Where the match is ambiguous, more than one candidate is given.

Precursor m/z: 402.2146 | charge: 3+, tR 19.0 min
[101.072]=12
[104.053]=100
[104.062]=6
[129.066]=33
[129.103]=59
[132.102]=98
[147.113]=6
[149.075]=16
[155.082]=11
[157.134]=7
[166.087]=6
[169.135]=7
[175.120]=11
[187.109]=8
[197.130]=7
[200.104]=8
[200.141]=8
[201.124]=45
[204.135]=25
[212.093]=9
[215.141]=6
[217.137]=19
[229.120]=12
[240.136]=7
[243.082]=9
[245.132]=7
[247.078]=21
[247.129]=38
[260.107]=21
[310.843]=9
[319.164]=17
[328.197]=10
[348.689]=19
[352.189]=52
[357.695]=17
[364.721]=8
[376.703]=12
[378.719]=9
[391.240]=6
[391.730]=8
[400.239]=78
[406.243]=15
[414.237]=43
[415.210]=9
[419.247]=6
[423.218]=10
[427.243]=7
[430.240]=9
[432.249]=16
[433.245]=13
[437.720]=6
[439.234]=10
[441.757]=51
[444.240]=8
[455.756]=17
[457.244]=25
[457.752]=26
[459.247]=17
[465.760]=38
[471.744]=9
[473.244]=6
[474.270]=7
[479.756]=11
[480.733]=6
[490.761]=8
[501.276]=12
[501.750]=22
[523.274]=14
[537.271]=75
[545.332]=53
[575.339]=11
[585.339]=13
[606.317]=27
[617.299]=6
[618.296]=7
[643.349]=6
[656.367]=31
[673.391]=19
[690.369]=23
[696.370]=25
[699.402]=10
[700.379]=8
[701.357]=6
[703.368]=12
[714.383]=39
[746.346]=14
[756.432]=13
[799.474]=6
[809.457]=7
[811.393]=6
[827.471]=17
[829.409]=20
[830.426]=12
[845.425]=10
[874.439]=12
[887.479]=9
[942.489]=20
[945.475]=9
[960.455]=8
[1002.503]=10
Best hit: AGAKEKEIMDI
Probability correct: 0.99
Competing matches: -
Formula: C51H89N13O18S
Calculated monoisotopic mass: 1203.6169 Da
Precursor error: +4.2 ppm
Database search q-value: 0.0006
Taxon: Nitratidesulfovibrio vulgaris
Precursor neutral mass: 1203.622 Da
Order taken from the database: A1-G2
Fragment annotation: {"a2": 101.072, "Imm-M": 104.053, "b2": 129.066, "y1": 132.102, "b3": 200.104, "y2-H2O": 229.120, "y2": 247.129, "b4": 328.197, "b7-H2O^2": 348.689, "b7^2": 357.695, "b8^2": 414.237, "b5-H2O": 439.234, "b5": 457.244, "y4-H2O": 473.244, "b9^2": 479.756, "b10^2": 537.271, "b6": 585.339, "b7-H2O": 696.370, "b7": 714.383, "a8": 799.474, "b8-H2O": 809.457, "b8": 827.471}

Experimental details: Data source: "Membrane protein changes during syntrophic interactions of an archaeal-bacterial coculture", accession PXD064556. Species in the dataset: Nitratidesulfovibrio vulgaris str. Hildenborough and Methanococcus maripaludis S2. Sample conditions: material: whole cells; medium: CCMA medium, anaerobic, 37 °C; time: stationary phase. Digestion: trypsin. The instrument was Orbitrap Exploris 480, and the fragmentation method was HCD.